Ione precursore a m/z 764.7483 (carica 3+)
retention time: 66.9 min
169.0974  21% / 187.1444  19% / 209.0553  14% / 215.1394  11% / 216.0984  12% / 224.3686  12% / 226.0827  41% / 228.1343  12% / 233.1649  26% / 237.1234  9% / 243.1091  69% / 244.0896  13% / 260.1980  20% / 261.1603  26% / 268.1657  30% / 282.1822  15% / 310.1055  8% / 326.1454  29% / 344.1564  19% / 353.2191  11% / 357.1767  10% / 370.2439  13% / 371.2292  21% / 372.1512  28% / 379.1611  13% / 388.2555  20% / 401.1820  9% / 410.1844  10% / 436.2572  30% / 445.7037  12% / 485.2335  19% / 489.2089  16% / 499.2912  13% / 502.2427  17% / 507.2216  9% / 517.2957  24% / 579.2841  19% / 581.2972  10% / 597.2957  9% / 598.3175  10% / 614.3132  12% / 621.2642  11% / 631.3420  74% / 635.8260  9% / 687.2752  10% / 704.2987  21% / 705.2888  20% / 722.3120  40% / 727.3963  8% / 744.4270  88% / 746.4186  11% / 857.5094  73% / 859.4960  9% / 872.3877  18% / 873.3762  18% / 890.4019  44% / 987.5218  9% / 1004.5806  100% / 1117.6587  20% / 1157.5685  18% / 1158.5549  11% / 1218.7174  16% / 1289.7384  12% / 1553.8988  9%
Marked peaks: 260.1980: y2+, 388.2555: y3+, 517.2957: y4+, 631.3420: y5+, 744.4270: y6+, 857.5094: y7+, 1004.5806: y8+, 1117.6587: y9+, 1218.7174: y10+, 1289.7384: y11+, 243.1091: b2+, 344.1564: b3+, 507.2216: b4+, 621.2642: b5+, 722.3120: b6+, 890.4019: b8+, 370.2439: y3-H2O+, 371.2292: y3-NH3+, 499.2912: y4-H2O+, 614.3132: y5-NH3+, 727.3963: y6-NH3+, 1553.8988: y14-NH3+, 226.0827: b2-NH3+, 326.1454: b3-H2O+, 489.2089: b4-H2O+, 704.2987: b6-H2O+, 705.2888: b6-NH3+, 872.3877: b8-H2O+, 873.3762: b8-NH3+, 1157.5685: b11-H2O+, 1158.5549: b11-NH3+, 169.0974: internal PA, 187.1444: internal TL-CO, 215.1394: internal TL, 216.0984: internal NT, 228.1343: internal LN, 233.1649: internal LF-CO, 261.1603: internal LF, 282.1822: internal PAL, 353.2191: internal PALA, 357.1767: internal LNE, 372.1512: internal NEQ, 379.1611: internal TYN, 485.2335: internal LNEQ
Sequence: NQTYNTPALATLFLLNEQLK
Match probability: 0.99
Could also be: n/a
Precursor error: +3.0 ppm | Explained intensity: 81% | Bonds covered: 16 of 19 | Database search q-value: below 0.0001 | Protein's organism: Streptomyces peucetius | Observed mass: 2291.223 Da

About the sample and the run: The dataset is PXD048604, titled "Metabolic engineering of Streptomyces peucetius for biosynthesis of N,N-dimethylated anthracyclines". Biological source: Streptomyces peucetius subsp. caesius. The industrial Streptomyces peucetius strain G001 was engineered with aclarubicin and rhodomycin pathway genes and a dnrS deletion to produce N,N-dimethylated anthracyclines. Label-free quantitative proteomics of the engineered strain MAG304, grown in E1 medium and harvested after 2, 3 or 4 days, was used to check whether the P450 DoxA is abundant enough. The proteins underwent trypsin digestion. Note that the data were acquired on Q Exactive HF with HCD fragmentation.